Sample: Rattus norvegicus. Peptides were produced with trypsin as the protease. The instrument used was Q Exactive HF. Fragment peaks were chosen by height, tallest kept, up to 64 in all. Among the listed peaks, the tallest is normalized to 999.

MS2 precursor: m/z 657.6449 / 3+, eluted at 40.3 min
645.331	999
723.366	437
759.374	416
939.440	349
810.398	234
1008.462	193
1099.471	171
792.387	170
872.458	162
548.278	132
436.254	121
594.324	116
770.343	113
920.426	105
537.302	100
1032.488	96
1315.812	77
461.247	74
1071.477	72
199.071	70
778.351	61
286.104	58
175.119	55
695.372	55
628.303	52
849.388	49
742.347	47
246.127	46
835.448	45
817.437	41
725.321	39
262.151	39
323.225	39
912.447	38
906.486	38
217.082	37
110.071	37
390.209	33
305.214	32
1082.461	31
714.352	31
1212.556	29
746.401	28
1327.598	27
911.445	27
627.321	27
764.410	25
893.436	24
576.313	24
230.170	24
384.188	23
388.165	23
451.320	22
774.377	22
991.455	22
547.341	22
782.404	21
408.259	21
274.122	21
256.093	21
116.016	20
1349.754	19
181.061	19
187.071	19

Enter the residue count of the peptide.
It contains 15 residues.

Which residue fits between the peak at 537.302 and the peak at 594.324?
The gap equals 57.022 and corresponds to glycine (G), which has a residue mass of 57.021.

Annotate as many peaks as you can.
645.331 -> y6; 723.366 -> b4; 759.374 -> y7; 939.440 -> b6; 810.398 -> b5; 1099.471 -> b7; 792.387 -> b5-18; 872.458 -> y8; 548.278 -> y5; 436.254 -> b1; 594.324 -> b3; 537.302 -> b2; 1032.488 -> y9; 461.247 -> y4; 1071.477 -> a7; 199.071 -> int ES-18; 175.119 -> y1; 695.372 -> a4; 628.303 -> y6-17; 742.347 -> y7-17; 246.127 -> int C(cam)L-28; 262.151 -> y2; 217.082 -> int ES; 390.209 -> y3; 305.214 -> cleaved tag; 1212.556 -> b8; 911.445 -> a6; 627.321 -> y6-18; 576.313 -> b3-18; 384.188 -> int PSAQ; 388.165 -> int C(cam)LN; 782.404 -> a5; 408.259 -> a1; 274.122 -> int C(cam)L; 187.071 -> int GE

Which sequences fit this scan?
(tmtpro)-MTGESEC(cam)LNPSAQSR [99%]

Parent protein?
STE20-like serine/threonine-protein kinase (Slk, O08815), residues 1174 to 1188.

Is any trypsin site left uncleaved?
None present.

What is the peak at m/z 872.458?
The peak at m/z 872.458 is assigned to y8, which represents the last 8 residues (LNPSAQSR), charge 1+.

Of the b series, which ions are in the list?
b1, b2, b3, b4, b5, b6, b7 and b8.